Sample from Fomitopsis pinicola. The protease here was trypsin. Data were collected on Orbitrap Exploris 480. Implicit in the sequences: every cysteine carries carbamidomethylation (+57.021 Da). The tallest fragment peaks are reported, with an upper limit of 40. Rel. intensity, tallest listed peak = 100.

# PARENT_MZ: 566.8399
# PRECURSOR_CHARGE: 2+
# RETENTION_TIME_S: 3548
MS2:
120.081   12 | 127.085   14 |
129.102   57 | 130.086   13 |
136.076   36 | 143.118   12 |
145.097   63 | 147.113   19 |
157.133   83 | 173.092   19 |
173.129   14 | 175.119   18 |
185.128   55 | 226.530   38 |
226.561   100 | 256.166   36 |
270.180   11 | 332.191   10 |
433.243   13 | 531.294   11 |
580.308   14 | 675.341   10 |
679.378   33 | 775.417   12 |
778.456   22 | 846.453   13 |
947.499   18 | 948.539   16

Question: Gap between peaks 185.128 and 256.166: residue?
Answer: Taking the difference yields 71.038, in agreement with alanine (A), residue mass 71.037.

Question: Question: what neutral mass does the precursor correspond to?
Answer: Using (m/z − 1.00728) × 2, the mass is 1131.665 Da.

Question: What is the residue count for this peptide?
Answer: It contains 11 residues.

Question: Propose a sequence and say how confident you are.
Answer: ALAVVVFTGQK (99%)

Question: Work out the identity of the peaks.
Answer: imm. F at 120.081, y1-H2O at 129.102, y1-NH3 at 130.086, y1 at 147.113, a2 at 157.133, b2 at 185.128, b3 at 256.166, int(AVV) at 270.180, y3 at 332.191, y4 at 433.243, y5 at 580.308, y6 at 679.378